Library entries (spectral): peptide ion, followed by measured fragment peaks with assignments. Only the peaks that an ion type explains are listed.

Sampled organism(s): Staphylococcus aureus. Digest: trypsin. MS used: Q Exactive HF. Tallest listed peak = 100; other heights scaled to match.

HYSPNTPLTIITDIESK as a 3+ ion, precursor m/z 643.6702
136.076	100	immonium Y
147.113	85	y1
234.145	71	y2
273.135	33	a2
301.130	75	b2
330.166	41	internal-ITD
341.650	46	b6-H2O 2+
345.177	34	y3-H2O
363.187	37	y3
388.163	53	b3
476.272	33	y4
599.258	39	b5
682.295	72	b6-H2O
692.347	69	y6
700.304	74	b6
805.432	65	y7
993.477	37	b9-H2O
1019.562	29	y9
Confidence: 99%

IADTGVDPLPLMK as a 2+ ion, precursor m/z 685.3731
104.053	2	immonium M
129.102	10	y1-H2O
130.086	5	y1-NH3
147.113	10	y1
157.097	2	internal-GV
157.134	34	a2
159.077	5	internal-TG
183.149	14	internal-PL-CO
185.129	24	b2
187.071	3	internal-AD
189.087	6	internal-DT-CO
199.071	4	internal-DT-H2O
211.144	30	internal-PL
213.087	2	internal-DP
217.082	12	internal-DT
256.093	11	internal-DTG-H2O
258.145	4	internal-TGV
260.143	5	y2-H2O
270.109	3	internal-ADT-H2O
272.124	3	internal-GVD
274.104	5	internal-DTG
278.153	26	y2
288.119	5	internal-ADT
300.155	12	b3
308.197	4	internal-PLP
326.171	5	internal-DPL
342.185	13	internal-PLM
345.141	3	internal-ADTG
369.177	3	internal-GVDP
373.172	7	internal-DTGV
391.237	5	y3
401.201	2	b4
421.281	7	internal-PLPL
423.222	3	internal-DPLP
458.224	3	b5
470.280	4	y4-H2O
488.290	100	y4
552.321	4	internal-PLPLM
601.374	5	y5
698.427	50	y6
813.454	14	y7
912.521	3	y8
969.544	9	y9
1070.589	5	y10
1185.620	4	y11
1256.652	2	y12
Confidence: 99%

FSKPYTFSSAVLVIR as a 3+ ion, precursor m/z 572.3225
120.081	100	immonium F
136.076	22	immonium Y
158.092	5	y1-NH3
175.119	29	y1
185.165	14	internal-VL-CO
207.113	7	a2
213.160	12	internal-VL
233.128	7	internal-PY-CO
235.107	6	b2
261.124	5	internal-PY
271.176	8	y2-NH3
288.203	8	y2
344.161	6	internal-PYT-H2O
362.170	6	internal-PYT
387.271	17	y3
500.355	35	y4
599.423	24	y5
670.460	13	y6
706.355	6	b6-H2O
724.367	6	b6
757.494	14	y7
844.525	15	y8
Confidence: 99%

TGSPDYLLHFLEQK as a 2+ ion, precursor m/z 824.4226
120.081	14	immonium F
129.102	55	y1-H2O
130.086	30	y1-NH3
131.082	21	a2
136.076	23	immonium Y
147.113	33	y1
157.097	12	internal-SP-CO
159.077	83	b2
185.092	27	internal-SP
213.087	100	internal-PD
228.098	11	b3-H2O
233.165	11	internal-FL-CO
246.109	27	b3
251.150	22	internal-LH
257.140	11	internal-HF-CO
257.161	41	y2-H2O
258.145	66	y2-NH3
261.160	11	internal-FL
275.172	32	y2
277.154	10	internal-YL
282.108	26	internal-SPD-H2O
285.135	37	internal-HF
300.119	24	internal-SPD
364.234	14	internal-LLH
376.150	76	internal-PDY
386.204	42	y3-H2O
398.219	46	internal-LHF
404.214	19	y3
440.177	11	b5-H2O
489.234	26	internal-PDYL
511.302	21	internal-LLHF
517.298	39	y4
527.261	26	internal-HFLE
602.319	15	internal-PDYLL
664.366	53	y5
701.873	16	y11 2+
739.378	24	internal-PDYLLH
783.414	9	y6-H2O
801.426	72	y6
914.510	46	y7
1027.594	24	y8
1190.660	14	y9
1305.686	10	y10
1402.737	13	y11
Confidence: 99%

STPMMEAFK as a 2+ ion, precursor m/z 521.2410
74.061	7	immonium T
84.081	50	immonium K-NH3
104.053	17	immonium M
120.081	100	immonium F
129.102	80	y1-H2O
130.086	46	y1-NH3
147.113	59	y1
161.092	78	a2
189.087	41	b2
276.171	10	y2-H2O
294.181	48	y2
332.128	61	internal-MEA
348.155	6	internal-EAF
360.141	21	internal-PMM
365.218	43	y3
392.131	19	internal-MME
427.201	23	y7 2+
461.189	8	internal-TPMM
463.167	13	internal-MMEA
476.248	13	y4-H2O
479.197	6	internal-MEAF
489.184	29	internal-PMME
494.261	23	y4
560.220	21	internal-PMMEA
625.302	67	y5
756.342	61	y6
853.395	19	y7
Confidence: 99%